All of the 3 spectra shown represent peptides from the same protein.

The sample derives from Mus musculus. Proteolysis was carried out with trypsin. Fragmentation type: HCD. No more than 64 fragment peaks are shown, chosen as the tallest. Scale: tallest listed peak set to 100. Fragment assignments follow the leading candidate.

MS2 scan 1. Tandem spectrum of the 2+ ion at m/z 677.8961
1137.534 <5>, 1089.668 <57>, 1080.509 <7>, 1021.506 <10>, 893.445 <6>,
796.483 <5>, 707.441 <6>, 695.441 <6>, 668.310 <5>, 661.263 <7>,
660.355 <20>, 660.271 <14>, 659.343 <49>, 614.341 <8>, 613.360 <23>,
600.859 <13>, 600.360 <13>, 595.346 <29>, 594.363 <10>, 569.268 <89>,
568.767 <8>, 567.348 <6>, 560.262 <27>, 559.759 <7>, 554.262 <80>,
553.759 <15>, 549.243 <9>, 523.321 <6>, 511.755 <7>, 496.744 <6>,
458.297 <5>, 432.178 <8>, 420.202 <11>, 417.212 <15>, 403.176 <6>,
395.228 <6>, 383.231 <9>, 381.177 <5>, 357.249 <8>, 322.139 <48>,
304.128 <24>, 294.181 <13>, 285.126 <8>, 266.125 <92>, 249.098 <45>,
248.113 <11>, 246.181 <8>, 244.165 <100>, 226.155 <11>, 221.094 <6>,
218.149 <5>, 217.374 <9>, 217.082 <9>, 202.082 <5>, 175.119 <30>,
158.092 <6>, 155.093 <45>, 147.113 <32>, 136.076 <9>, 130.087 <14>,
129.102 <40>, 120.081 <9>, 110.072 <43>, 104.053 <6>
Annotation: 147.113 is y1 +K; 294.181 is y2 +F; 395.228 is y3 +T; 523.321 is y4 +K; 594.363 is y5 +A; 707.441 is y6 +I; 1089.668 is y10; 266.125 is b2 +HQ; 129.102 is y1-H2O; 130.087 is y1-NH3; 600.360 is y11-H2O^2; 600.859 is y11-NH3^2; 248.113 is b2-H2O; 249.098 is b2-NH3; 383.231 is int(PTAI); 567.348 is int(PTAIIA); 110.072 is immonium H; 120.081 is immonium F
Potential peptides:
1. HQPTAIIAKTFK (confident)

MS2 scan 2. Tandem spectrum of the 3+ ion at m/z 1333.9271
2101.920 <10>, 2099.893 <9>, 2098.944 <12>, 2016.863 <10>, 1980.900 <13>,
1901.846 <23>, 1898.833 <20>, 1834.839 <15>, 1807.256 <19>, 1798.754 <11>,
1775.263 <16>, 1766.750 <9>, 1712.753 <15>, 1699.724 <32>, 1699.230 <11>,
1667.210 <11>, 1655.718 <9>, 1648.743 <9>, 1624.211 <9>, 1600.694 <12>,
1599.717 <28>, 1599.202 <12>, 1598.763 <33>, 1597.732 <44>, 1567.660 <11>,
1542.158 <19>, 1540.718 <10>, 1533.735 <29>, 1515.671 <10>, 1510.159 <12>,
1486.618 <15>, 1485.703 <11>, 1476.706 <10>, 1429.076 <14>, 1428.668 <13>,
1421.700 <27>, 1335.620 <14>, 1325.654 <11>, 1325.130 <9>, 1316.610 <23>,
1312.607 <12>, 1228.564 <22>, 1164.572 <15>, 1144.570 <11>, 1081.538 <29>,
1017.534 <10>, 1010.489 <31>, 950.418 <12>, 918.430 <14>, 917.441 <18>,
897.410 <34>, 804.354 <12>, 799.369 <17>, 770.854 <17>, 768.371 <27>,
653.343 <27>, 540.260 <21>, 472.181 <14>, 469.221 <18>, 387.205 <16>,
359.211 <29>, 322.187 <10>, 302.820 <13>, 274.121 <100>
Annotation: 322.187 is y2 +FR; 469.221 is y3 +M(ox); 540.260 is y4 +A; 653.343 is y5 +L; 768.371 is y6 +D; 897.410 is y7 +E; 1010.489 is y8 +L; 1081.538 is y9 +A; 1228.564 is y10 +M(ox); 1540.718 is y13 +PSQ; 770.854 is y13^2; 1597.732 is y14 +G; 799.369 is y14^2; 1712.753 is y15 +D; 1898.833 is y17 +GE; 2098.944 is y19 +SI; 1542.158 is y28^2; 1655.718 is y30^2 +NI; 1699.230 is y31^2 +S; 1807.256 is y33^2 +SE; 274.121 is b3 +MAA; 387.205 is b4 +I; 804.354 is b8; 917.441 is b9 +I; 1144.570 is b11 +NL; 1901.846 is b18; 2101.920 is b20 +SI; 1017.534 is y9-CH4SO; 1164.572 is y10-CH4SO; 1476.706 is y13-CH4SO; 1533.735 is y14-CH4SO; 1510.159 is y28-CH4SO^2; 1798.754 is y33-NH3^2; 1486.618 is b29-H2O^2; 359.211 is a4; 1699.724 is y31^2 M+1
Potential peptides:
1. MAAISESNINLC(cam)GSHC(cam)GVSIGEDGPSQM(ox)ALEDLAM(ox)FR (confident)

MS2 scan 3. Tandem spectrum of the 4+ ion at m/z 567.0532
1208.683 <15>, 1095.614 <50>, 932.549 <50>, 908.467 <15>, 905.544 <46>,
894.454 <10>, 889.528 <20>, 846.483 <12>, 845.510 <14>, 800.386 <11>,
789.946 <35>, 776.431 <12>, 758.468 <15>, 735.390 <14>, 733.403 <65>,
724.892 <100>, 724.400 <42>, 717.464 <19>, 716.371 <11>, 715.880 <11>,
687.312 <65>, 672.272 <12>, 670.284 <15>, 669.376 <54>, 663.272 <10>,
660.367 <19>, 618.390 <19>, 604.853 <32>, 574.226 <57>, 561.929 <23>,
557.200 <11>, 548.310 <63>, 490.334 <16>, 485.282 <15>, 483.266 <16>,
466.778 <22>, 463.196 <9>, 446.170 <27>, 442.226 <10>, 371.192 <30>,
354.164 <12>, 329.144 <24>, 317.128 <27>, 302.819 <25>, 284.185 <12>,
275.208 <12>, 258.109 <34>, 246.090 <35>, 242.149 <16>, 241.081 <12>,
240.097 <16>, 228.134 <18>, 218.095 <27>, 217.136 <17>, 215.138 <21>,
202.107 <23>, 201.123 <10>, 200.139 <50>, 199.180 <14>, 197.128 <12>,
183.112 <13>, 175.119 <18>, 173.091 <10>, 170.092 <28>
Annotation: 275.208 is y2 +KK; 490.334 is y4 +SK; 618.390 is y5 +Q; 717.464 is y6 +V; 845.510 is y7 +Q; 932.549 is y8 +S; 466.778 is y8^2; 1095.614 is y9 +Y; 548.310 is y9^2; 604.853 is y10^2 +I; 669.376 is y11^2 +E; 733.403 is y12^2 +Q; 789.946 is y13^2 +I; 846.483 is y14^2 +I; 246.090 is b2 +NM; 317.128 is b3 +A; 446.170 is b4 +E; 574.226 is b5 +Q; 687.312 is b6 +I; 800.386 is b7 +I; 660.367 is y11-H2O^2; 724.400 is y12-H2O^2; 724.892 is y12-NH3^2; 557.200 is b5-NH3; 670.284 is b6-NH3; 218.095 is a2; 200.139 is int(QV-CO); 228.134 is int(QV); 240.097 is int(EQ-H2O); 242.149 is int(QI); 258.109 is int(EQ); 329.144 is int(AEQ); 371.192 is int(EQI); 442.226 is int(AEQI)
Potential peptides:
1. NMAEQIIQEIYSQVQSKKK (confident)

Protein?
Transketolase (Tkt, P40142).

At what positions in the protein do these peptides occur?
HQPTAIIAKTFK (233-244), NMAEQIIQEIYSQVQSKKK (265-283), MAAISESNINLCGSHCGVSIGEDGPSQMALEDLAMFR (402-438).

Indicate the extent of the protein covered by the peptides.
Covered: 68 of 623 residues = 11%.